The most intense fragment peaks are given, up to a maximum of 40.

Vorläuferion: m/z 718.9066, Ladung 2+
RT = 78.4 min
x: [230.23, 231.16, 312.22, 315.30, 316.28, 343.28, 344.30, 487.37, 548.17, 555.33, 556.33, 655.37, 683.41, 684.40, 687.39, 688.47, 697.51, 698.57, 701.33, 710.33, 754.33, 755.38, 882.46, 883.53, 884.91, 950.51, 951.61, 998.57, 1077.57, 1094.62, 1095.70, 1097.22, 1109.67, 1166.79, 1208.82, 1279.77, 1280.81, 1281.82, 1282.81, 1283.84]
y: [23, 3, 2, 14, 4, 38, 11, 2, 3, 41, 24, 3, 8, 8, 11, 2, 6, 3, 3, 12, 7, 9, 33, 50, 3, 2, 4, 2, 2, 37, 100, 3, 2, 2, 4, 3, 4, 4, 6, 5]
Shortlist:
1. (+229.16)-LPDGAAPVGTGPR - fairly confident, 90%
Calculated monoisotopic mass: 1435.7986 Da | Precursor error: +0.0 ppm | Intensity explained: 35% | Source protein: Microtubule-associated protein (PAPYR_2666, A0ABQ8UT06) | Position in protein: 1443-1455 | Species: Paratrimastix pyriformis | Measured neutral mass: 1435.799 Da
Identified fragments: 555.33 [b3] | 343.28 [b1] | 1094.62 [y12] | 882.46 [y10] | 315.30 [a1] | 655.37 [a5] | 950.51 [b8] | 1077.57 [y12-NH3] | 487.37 [y5] | 312.22 [y3-NH3]

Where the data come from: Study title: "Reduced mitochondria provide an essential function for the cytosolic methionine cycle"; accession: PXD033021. The sample was sourced from Paratrimastix pyriformis. Sample details: material: cells; tmt channels: differential centrifugation subcellular fractions (LOPIT). Proteolytic enzyme: trypsin. Run on Orbitrap Fusion, fragmented with CID. Expect fragment mass errors of up to 0.5 m/z.